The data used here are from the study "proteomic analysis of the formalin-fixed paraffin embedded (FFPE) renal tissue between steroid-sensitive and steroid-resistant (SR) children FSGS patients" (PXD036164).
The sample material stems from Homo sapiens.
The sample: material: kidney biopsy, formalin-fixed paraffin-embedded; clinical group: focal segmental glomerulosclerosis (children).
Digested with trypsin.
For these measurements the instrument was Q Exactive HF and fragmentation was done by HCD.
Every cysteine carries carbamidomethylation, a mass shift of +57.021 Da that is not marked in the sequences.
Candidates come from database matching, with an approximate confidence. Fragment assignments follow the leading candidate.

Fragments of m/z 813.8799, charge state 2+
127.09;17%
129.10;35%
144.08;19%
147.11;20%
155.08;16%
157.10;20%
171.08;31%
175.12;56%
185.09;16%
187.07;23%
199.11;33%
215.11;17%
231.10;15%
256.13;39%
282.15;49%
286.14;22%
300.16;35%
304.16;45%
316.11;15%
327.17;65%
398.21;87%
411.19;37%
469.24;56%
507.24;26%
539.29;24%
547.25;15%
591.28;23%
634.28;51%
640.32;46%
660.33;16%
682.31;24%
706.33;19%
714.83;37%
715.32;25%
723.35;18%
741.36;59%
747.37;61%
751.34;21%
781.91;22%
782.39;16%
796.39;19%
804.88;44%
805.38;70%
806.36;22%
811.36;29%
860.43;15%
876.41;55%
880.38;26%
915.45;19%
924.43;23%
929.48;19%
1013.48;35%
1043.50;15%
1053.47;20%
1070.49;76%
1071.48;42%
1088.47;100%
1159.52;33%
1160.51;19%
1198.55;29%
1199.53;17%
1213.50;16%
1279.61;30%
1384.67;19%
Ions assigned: 175.12: y_1, 199.11: b_2, 282.15: b_3-H2O, 300.16: b_3, 304.16: y_2, 411.19: b_4-H2O, 507.24: y_8++, 547.25: y_4, 634.28: y_5, 714.83: y_12++, 723.35: a_7, 747.37: y_6, 751.34: b_7, 876.41: y_7, 880.38: b_8, 1013.48: y_8, 1053.47: y_9-NH3, 1070.49: y_9, 1198.55: y_10
Likeliest peptide: (fo)-AVTEQGHELSNEER
Reliability: high, 85%
Other possibilities: none
Modified residues: formylation on the N-terminus
Elemental formula: C65H103N21O28
Theoretical neutral mass: 1625.7281 Da
Bonds covered: 11 of 13
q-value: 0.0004
Protein's organism: Homo sapiens
Order taken from the database: A1-V2, N11-E12